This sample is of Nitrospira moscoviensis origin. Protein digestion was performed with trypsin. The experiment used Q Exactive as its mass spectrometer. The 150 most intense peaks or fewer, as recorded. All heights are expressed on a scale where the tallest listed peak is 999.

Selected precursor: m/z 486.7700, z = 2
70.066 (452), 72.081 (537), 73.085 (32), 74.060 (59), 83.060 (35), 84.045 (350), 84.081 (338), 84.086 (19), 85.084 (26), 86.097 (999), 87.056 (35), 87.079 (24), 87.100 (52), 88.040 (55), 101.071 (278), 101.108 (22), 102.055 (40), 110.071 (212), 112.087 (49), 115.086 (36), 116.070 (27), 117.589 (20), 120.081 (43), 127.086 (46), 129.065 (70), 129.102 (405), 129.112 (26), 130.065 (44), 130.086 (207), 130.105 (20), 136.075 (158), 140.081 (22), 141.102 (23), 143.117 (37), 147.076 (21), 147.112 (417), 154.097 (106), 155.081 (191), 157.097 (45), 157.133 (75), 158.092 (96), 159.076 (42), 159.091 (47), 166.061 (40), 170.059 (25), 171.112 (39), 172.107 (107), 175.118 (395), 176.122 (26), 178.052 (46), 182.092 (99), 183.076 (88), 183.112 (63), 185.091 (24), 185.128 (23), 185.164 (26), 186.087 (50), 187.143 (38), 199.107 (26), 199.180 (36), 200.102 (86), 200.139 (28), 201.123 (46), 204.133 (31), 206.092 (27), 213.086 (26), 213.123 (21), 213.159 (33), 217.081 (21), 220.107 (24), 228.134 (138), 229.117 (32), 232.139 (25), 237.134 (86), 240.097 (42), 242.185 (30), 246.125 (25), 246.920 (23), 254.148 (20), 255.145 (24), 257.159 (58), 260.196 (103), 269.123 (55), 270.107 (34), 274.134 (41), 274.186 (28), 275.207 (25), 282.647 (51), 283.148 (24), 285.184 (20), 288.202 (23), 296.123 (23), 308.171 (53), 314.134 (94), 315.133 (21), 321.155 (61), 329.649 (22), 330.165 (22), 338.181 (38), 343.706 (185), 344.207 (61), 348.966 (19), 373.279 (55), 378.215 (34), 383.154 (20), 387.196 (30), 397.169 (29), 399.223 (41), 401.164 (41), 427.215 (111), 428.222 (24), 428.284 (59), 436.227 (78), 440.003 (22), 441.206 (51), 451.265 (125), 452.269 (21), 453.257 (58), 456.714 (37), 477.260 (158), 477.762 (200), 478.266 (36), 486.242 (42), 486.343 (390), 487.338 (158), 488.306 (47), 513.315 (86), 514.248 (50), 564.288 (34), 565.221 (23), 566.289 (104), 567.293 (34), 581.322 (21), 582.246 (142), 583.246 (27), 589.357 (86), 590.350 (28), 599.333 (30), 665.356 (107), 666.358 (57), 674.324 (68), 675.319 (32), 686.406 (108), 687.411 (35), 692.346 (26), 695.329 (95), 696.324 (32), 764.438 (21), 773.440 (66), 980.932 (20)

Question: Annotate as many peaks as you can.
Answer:
147.112: y1
260.196: y2
373.279: y3
589.357: y5
686.406: y6
343.706: y6++
773.440: y7
200.102: b2
129.102: y1-H2O
130.086: y1-NH3
242.185: y2-H2O
378.215: y7-H2O++
182.092: b2-H2O
183.076: b2-NH3
269.123: b3-H2O
270.107: b3-NH3
582.246: b6-H2O
695.329: b7-H2O
101.071: a1
172.107: a2
477.762: prec-H2O++
296.123: int(PTD-H2O)
314.134: int(PTD)
330.165: int(TDL)
401.164: int(SPTD)
427.215: int(PTDL)
70.066: imm P
74.060: imm T
84.045: imm Q-NH3
84.081: imm K-NH3
86.097: imm L/I
88.040: imm D
101.108: imm K
85.084: imm K-NH3 M+1
87.100: imm L/I M+1
344.207: y6++ M+1
428.222: int(PTDL) M+1
478.266: prec-H2O++ M+1
583.246: b6-H2O M+1
687.411: y6 M+1

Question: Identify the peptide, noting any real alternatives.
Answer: QASPTDLIK
ID confidence: 99%
Likely interfering peptide: VHAQQQVVDLYR/3 at m/z 485.93, with y1 175.118, b2 237.134, b3 308.171, y2 338.181, b4 436.227, y3 451.265, b5 564.288, y4 566.289, y5 665.356, b6 692.346